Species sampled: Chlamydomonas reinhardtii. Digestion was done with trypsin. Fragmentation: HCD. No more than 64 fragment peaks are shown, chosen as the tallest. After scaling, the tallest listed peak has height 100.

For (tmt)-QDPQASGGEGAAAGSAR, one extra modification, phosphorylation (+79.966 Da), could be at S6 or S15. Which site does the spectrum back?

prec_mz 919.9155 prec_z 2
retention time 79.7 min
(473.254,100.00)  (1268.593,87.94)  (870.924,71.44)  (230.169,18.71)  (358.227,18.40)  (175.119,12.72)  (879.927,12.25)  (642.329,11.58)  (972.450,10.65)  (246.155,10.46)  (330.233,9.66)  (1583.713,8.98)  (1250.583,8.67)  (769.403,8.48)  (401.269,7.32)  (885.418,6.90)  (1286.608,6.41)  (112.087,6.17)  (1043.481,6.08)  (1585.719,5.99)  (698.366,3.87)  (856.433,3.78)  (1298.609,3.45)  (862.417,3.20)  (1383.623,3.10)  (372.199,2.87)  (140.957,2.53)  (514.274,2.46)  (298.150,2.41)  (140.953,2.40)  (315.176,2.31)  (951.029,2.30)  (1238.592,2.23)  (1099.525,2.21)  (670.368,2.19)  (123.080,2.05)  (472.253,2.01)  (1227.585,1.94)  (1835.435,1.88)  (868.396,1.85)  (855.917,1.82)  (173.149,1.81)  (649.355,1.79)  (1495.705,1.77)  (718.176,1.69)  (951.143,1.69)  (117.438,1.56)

The position is S15, as in (tmt)-QDPQASGGEGAAAGS(ph)AR. Looking at b6 at 856.433, b9 at 1099.525 and b12 at 1298.609, the match is with S15, not with S6.

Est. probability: 0.99
Assigned peaks: immonium R-NH3 112.087 | y1 175.119 | intact tag 230.169 | y2 246.155 | y3-H3PO4 315.176 | a1 330.233 | b1 358.227 | y4-H3PO4 372.199 | b2 473.254 | y6-H3PO4 514.274 | y8-H3PO4 642.329 | a4 670.368 | b4 698.366 | b5 769.403 | b6 856.433 | prec-H3PO4^2 870.924 | y11-H3PO4 885.418 | y12-H3PO4 972.450 | y13-H3PO4 1043.481 | b9 1099.525 | b11 1227.585 | y15-H3PO4 1268.593 | b12 1298.609 | y16-H3PO4 1383.623 | b15-H3PO4 1495.705